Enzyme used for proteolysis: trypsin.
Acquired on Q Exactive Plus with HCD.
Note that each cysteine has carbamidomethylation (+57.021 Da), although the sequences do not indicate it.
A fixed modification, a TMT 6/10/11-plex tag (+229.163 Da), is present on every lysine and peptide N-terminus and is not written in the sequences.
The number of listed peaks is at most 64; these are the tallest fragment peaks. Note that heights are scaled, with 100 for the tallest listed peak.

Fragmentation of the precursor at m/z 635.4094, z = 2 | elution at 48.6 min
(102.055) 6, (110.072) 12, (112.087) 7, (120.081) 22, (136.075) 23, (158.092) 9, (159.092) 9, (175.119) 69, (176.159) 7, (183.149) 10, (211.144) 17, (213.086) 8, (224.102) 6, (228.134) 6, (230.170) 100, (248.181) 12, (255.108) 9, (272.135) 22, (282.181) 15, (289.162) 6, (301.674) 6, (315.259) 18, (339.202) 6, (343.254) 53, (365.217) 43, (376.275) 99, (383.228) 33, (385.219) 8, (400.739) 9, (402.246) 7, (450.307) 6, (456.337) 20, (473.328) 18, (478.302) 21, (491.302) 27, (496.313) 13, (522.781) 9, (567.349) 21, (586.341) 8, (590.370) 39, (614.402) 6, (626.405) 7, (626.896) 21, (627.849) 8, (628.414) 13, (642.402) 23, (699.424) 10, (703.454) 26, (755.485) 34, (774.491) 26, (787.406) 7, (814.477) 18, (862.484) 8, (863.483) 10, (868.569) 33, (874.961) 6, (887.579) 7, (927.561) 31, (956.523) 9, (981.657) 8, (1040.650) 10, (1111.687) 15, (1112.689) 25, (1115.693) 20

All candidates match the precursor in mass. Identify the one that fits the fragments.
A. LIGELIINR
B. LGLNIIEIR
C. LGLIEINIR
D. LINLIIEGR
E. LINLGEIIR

Best fit: A
b and y ions matched in the spectrum: 12 for A, 3 for B, 6 for C, 5 for D and 5 for E.

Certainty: firm
Peak assignments:
imm(E): 102.055
imm(R-NH3): 112.087
y1-NH3: 158.092
y1: 175.119
tag ion: 230.170
y2-NH3: 272.135
y2: 289.162
a1: 315.259
b1: 343.254
y3-NH3: 385.219
y3: 402.246
b2: 456.337
a4: 614.402
parent-H2O²⁺: 626.405
parent-NH3²⁺: 626.896
y5: 628.414
b4: 642.402
b5: 755.485
y7: 814.477
b6: 868.569
y8: 927.561
b7: 981.657